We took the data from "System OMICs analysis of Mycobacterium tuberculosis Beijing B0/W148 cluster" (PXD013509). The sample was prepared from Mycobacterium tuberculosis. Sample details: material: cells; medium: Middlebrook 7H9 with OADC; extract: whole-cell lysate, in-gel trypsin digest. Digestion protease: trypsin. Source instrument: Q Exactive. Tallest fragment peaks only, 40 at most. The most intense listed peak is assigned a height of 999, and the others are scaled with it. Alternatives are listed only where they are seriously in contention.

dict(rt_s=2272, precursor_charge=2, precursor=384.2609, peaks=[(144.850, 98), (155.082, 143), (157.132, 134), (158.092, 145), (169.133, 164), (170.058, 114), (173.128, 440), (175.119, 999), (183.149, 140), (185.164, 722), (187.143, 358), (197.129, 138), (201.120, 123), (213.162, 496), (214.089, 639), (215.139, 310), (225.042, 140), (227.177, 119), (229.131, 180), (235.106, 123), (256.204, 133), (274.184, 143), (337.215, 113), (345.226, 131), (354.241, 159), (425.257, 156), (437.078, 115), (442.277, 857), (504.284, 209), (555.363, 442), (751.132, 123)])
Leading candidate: VLLPVAR (prob. 0.98)
PTMs: none | Elemental formula: C36H66N10O8 | Calculated mass: 766.5065 Da | Precursor mass error: +1.0 ppm | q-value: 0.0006 | Precursor neutral mass: 766.507 Da | Residues the ladder does not order: V1-L2, V5-A6
Peaks accounted for: 158.09 is y1-NH3; 169.13 is int. PV-CO; 175.12 is y1; 185.16 is a2; 197.13 is int. PV; 213.16 is b2; 227.18 is int. LL; 229.13 is y2-NH3; 345.23 is y3; 425.26 is y4-NH3; 442.28 is y4; 555.36 is y5